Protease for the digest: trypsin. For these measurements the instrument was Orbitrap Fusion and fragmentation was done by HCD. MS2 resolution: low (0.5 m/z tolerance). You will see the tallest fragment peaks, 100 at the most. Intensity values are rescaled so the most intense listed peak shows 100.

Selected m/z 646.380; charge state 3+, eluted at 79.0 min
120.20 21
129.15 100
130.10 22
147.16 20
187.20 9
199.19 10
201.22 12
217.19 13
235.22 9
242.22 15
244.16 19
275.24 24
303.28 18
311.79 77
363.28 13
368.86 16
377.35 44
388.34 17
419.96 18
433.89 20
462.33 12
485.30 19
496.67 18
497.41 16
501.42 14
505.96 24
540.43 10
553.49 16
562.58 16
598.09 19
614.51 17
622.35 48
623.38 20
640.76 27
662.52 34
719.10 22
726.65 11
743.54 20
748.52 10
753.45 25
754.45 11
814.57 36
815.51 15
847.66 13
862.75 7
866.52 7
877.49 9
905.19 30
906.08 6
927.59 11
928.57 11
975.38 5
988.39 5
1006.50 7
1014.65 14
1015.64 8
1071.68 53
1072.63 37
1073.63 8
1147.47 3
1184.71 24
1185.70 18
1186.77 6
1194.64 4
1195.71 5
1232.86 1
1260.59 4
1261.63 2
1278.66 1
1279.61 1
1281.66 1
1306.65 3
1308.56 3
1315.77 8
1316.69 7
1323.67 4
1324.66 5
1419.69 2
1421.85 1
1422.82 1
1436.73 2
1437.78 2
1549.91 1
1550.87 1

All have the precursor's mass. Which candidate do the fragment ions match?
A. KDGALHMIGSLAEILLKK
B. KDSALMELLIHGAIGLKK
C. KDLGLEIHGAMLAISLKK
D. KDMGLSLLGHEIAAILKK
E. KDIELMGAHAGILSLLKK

Final answer: A, KDGALHMIGSLAEILLKK. Compare the matched b and y ions: 33 for A, 11 for B, 10 for C, 12 for D and 14 for E.

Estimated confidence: secure
Annotation: 147.16 = y1 | 275.24 = y2 | 388.34 = y3 | 501.42 = y4 | 614.51 = y5 | 743.54 = y6 | 814.57 = y7 | 927.59 = y8 | 1014.65 = y9 | 1071.68 = y10 | 1184.71 = y11 | 1315.77 = y12 | 847.66 = y16++ | 905.19 = y17++ | 244.16 = b2 | 485.30 = b5 | 622.35 = b6 | 311.79 = b6++ | 753.45 = b7 | 377.35 = b7++ | 866.52 = b8 | 433.89 = b8++ | 462.33 = b9++ | 505.96 = b10++ | 562.58 = b11++ | 1194.64 = b12 | 1323.67 = b13 | 662.52 = b13++ | 1436.73 = b14 | 719.10 = b14++ | 1549.91 = b15 | 129.15 = y1-H2O | 553.49 = b11-H2O++ | 1306.65 = b13-NH3 | 640.76 = precursor-H2O+++ | 623.38 = b6 iso1 | 754.45 = b7 iso1 | 815.51 = y7 iso1 | 1015.64 = y9 iso1 | 1072.63 = y10 iso1 | 1185.70 = y11 iso1 | 1316.69 = y12 iso1 | 1437.78 = b14 iso1 | 1550.87 = b15 iso1